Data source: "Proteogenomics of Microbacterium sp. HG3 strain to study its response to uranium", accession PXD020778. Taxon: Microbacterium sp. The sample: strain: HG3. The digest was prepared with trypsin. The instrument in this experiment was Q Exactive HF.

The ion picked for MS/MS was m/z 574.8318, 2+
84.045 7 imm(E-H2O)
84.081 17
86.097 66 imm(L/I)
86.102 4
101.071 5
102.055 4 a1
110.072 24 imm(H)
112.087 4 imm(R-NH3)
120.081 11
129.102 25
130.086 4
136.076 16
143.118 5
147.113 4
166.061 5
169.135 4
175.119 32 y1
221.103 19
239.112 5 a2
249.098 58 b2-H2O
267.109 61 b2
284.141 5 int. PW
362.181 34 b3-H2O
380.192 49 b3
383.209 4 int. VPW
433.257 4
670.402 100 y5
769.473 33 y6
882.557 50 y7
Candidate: EHLVPWVLR
Est. probability: 0.99
Other candidates: none found
Formula: C55H85N15O12 | Monoisotopic mass: 1147.6502 Da | Precursor error: -1.0 ppm | Intensity explained: 81% | Neutral mass: 1147.649 Da